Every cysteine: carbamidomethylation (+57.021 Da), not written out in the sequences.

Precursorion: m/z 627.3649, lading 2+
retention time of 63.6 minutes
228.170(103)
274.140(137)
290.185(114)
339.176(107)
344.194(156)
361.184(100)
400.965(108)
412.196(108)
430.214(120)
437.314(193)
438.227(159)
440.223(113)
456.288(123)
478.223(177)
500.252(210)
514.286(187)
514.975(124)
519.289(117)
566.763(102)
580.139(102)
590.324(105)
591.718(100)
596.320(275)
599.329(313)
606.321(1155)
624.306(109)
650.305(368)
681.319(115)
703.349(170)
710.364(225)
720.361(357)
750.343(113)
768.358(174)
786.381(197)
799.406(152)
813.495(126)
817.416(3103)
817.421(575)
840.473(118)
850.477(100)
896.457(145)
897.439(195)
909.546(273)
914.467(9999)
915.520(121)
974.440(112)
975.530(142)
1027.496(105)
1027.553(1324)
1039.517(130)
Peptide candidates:
1. LILPPNPAFGSK (confidence 99%)
Error: -2.2 ppm
Backbone bonds with an ion: 6 of 11
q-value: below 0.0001
Measured neutral mass: 1252.715 Da
Order not fixed by the main ion series: P7-A8, F9-K12
Peaks accounted for: 438.23 is y4+ | 606.32 is y6+ | 720.36 is y7+ | 817.42 is y8+ | 914.47 is y9+ | 1027.55 is y10+ | 514.29 is y10++ | 437.31 is b4+ | 274.14 is y3-NH3+ | 703.35 is y7-NH3+ | 799.41 is y8-H2O+ | 896.46 is y9-H2O+ | 897.44 is y9-NH3+

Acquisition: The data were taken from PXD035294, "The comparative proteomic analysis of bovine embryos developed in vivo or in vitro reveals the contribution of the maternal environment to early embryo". Sampled organism(s): Bos taurus. Experimental condition: material: pool of 4 embryos; time: 4-6 cell stage. The protease used was trypsin. Data acquired on timsTOF.